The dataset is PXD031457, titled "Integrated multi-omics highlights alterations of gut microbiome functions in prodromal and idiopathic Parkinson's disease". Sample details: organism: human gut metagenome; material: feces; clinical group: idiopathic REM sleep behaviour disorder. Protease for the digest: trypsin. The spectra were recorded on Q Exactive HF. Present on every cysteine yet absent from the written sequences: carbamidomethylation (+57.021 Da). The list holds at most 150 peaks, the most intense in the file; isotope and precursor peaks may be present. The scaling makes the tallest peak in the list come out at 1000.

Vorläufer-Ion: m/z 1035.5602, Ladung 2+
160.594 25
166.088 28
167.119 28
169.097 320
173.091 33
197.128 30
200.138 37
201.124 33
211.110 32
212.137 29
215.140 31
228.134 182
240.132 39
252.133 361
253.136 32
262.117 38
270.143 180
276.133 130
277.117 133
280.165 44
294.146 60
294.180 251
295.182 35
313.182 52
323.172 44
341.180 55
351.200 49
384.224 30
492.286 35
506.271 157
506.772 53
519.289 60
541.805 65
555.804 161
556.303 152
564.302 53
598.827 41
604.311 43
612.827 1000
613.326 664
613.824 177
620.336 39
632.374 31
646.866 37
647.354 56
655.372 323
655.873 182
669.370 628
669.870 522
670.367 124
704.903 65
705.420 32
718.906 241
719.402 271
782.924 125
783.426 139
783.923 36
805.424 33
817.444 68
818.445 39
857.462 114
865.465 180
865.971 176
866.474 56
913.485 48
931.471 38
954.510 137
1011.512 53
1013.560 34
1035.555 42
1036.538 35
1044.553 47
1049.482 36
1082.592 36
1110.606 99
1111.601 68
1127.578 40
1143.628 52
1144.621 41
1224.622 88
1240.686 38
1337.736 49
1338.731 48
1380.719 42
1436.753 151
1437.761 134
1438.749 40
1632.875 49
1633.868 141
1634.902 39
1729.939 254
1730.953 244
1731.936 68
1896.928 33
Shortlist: {"ATPAPPVGPALGQHGVNIVQF": "99%"}
Modifications: none
Molecular formula: C95H148N26O26
Monoisotopic mass: 2069.1058 Da
Mass error: +0.0 ppm
Explained intensity: 32%
Bond coverage: 11 of 20
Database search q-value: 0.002
Neutral mass: 2069.106 Da
Peak identities:
y1 166.09
y2 294.15
y5 620.34
y6 719.40
y8 913.49
y14 1436.75
y16 1632.88
y17 1729.94
y17^2 865.47
b2 173.09
b3 270.14
b4 341.18
b17^2 782.92
y2-18 276.13
y2-17 277.12
b3-18 252.13
b4-18 323.17
precursor^2 1035.56
internal-PPV 294.18
internal-PPVG 351.20
internal-GVNI 384.22
internal-PAPPVG 519.29
b3-18 13C 253.14
internal-PPV 13C 295.18
b17^2 13C 783.43
b17^2 13C2 783.92
y17^2 13C 865.97
y17^2 13C2 866.47
y14 13C 1437.76
y17 13C 1730.95